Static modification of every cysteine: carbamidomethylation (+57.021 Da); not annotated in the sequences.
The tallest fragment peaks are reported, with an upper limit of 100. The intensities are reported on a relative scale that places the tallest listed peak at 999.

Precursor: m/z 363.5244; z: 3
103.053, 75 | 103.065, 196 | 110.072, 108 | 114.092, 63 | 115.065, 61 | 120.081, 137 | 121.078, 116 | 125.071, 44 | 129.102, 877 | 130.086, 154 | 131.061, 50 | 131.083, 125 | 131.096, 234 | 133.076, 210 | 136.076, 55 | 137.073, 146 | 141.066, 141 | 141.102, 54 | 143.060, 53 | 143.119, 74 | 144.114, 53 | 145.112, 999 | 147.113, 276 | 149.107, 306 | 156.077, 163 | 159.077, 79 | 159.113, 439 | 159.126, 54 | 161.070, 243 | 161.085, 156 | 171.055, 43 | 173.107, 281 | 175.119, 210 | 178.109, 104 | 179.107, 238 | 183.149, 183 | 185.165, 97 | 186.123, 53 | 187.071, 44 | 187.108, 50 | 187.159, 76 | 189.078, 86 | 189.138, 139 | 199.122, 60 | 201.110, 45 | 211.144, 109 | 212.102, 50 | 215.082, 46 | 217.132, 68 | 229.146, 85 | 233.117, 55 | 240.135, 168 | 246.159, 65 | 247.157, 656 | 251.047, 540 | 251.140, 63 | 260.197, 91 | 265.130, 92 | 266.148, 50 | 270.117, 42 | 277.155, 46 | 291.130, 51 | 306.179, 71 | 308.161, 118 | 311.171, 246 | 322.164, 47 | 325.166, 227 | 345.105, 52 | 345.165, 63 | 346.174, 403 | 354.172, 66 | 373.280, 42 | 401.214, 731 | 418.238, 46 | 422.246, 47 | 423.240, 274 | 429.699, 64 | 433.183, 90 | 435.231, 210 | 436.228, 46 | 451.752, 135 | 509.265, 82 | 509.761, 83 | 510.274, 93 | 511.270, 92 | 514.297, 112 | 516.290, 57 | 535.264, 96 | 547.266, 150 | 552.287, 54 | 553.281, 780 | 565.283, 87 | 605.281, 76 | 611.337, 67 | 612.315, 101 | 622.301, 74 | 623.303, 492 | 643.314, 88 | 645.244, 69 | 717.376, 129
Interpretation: ADGKDNDLLK
Confidence: 0.90
Elemental formula: C45H77N13O18; Calculated mass: 1087.5510 Da; Protein's organism: Physcomitrium patens
Ions assigned: 147.113 -> y1, 260.197 -> y2, 373.280 -> y3, 717.376 -> y6, 423.240 -> y7++, 451.752 -> y8++, 509.265 -> y9++, 187.071 -> b2, 129.102 -> y1-H2O, 130.086 -> y1-NH3, 159.077 -> a2

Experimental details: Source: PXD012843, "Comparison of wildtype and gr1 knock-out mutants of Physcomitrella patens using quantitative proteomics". The sample analysed here came from Physcomitrium patens. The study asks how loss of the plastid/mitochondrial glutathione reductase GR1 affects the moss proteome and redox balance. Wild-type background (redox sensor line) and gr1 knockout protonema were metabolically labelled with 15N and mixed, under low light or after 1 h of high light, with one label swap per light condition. Experimental condition: material: protonema; treatment: low light; mixed genotypes: wild type background (plastid roGFP2 sensor line) and gr1 knockout. enzyme=trypsin. Fragmentation: HCD; instrument: Q Exactive.